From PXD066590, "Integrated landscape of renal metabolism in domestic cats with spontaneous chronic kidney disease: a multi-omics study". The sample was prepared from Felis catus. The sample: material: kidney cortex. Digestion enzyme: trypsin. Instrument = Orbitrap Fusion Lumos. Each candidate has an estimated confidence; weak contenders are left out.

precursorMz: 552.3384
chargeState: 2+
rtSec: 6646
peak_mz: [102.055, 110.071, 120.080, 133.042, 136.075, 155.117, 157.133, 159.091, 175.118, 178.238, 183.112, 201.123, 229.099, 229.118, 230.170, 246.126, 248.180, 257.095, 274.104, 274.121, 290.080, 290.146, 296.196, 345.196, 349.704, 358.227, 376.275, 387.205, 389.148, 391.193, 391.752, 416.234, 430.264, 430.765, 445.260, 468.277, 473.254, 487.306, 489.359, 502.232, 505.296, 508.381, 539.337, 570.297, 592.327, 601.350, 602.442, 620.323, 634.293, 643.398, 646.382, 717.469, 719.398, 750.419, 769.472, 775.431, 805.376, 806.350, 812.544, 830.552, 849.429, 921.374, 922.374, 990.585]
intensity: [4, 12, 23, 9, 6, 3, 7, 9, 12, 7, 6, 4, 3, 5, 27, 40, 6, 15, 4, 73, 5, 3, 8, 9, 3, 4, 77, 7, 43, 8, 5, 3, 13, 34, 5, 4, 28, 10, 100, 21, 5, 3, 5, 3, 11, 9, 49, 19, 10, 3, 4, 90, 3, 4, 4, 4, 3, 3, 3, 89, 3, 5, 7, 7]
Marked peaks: 376.275 -> y(1), 489.359 -> y(2), 602.442 -> y(3), 502.232 -> b(4), 387.205 -> a(3), 230.170 -> tag ion
Peptide matches:
  (ac)-MLQSLIK(tmt) [90%]
PTMs: acetylation on the N-terminus and a TMT 6/10/11-plex tag on K7
Theoretical neutral mass: 1102.6623 Da
Precursor mass error: -0.1 ppm
Matched intensity: 28%
Bonds covered: 3 of 6
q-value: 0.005
Neutral mass: 1102.662 Da
Order taken from the database: M1-S4